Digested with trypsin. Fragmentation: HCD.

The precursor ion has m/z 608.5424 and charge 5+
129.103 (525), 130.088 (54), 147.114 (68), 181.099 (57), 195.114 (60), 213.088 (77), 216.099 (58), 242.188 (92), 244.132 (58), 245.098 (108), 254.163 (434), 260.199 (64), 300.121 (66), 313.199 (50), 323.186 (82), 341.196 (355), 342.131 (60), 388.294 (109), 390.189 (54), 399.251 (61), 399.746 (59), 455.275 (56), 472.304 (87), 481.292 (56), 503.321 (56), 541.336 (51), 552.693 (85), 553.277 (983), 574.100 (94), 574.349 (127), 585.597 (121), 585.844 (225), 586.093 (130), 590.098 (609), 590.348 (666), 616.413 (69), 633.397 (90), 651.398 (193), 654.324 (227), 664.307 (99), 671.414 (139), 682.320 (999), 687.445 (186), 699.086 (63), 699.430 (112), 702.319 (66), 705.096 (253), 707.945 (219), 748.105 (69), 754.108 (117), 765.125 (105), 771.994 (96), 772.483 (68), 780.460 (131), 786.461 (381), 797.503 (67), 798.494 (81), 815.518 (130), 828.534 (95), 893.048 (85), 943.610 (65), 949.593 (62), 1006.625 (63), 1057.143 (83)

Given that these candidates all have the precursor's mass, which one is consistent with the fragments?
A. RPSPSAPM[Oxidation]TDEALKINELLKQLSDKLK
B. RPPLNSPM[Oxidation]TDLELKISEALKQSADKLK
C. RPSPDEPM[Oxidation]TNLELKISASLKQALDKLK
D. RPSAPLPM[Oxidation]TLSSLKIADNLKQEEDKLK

Option C.

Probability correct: 99%
Identified fragments:
129.103: y1-H2O
130.088: y1-NH3
147.114: y1
213.088: PD internal
216.099: TN internal
242.188: y2-H2O
244.132: DK internal
245.098: PM[Oxidation] internal
254.163: b2
260.199: y2
300.121: SPD internal
313.199: a3
323.186: b3-H2O
341.196: b3
342.131: PDE internal
388.294: y3
390.189: b7++
399.251: y7-H2O++
399.746: y7-NH3++
472.304: y8++
503.321: y4
552.693: y15+++
553.277: b5
616.413: y5
633.397: y17+++
651.398: y12++
654.324: a6
664.307: b6-H2O
671.414: y18+++
682.320: b6
687.445: y6
699.430: y13-NH3++
702.319: PM[Oxidation]TNLE internal
705.096: y19+++
707.945: y13++
754.108: y20+++
771.994: y14++
786.461: y21+++
828.534: y15++
893.048: y16++
949.593: y17++
1006.625: y18++
1057.143: y19++